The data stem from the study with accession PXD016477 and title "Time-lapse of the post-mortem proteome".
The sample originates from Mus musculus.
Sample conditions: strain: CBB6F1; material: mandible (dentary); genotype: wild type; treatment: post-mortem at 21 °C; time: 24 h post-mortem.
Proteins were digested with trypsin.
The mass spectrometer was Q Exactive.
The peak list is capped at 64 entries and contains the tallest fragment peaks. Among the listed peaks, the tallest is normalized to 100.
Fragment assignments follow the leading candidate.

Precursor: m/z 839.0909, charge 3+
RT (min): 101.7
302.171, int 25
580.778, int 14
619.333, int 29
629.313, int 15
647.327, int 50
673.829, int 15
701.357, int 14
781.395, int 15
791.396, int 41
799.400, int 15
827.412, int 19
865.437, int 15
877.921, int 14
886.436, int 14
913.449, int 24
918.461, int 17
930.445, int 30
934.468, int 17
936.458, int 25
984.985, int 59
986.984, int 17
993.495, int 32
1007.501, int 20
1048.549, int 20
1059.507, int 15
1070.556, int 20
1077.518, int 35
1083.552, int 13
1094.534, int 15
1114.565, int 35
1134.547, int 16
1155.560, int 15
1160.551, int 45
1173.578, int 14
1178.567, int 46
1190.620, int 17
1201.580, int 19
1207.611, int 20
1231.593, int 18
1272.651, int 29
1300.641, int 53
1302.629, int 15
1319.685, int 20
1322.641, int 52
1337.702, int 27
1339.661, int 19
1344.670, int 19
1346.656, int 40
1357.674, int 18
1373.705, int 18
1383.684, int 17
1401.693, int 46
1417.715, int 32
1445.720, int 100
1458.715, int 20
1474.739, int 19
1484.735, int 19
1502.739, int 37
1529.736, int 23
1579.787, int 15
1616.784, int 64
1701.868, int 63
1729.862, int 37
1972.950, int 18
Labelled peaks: 302.171 (y(3) +PSV), 1114.565 (b(10)), 1300.641 (b(11) +W), 1401.693 (b(12) +T), 701.357 (b(12)²⁺), 1502.739 (b(13) +T), 1616.784 (b(14) +N), 1729.862 (b(15) +I), 865.437 (b(15)²⁺), 1972.950 (b(17) +NE), 986.984 (b(17)²⁺), 1383.684 (b(12)-H2O), 1484.735 (b(13)-H2O), 913.449 (b(16)-H2O²⁺), 1272.651 (a(11)), 1373.705 (a(12)), 1474.739 (a(13)), 1701.868 (a(15))
Proposed sequence: VTGWGNLRETWTTNINEIQPSV
Conf.: good, 85%
Not ruled out: other (speculative, 15%)
Molecular formula: C111H171N31O36 | Monoisotopic mass: 2514.2503 Da | Error: +0.2 ppm | Explained intensity: 32% | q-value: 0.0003 | Protein: Prothrombin (F2, P19221) | Position in protein: 498-519 | Taxon: Mus musculus | Order not fixed by the main ion series: V1-T10, N16-E17, I18-Q19, P20-V22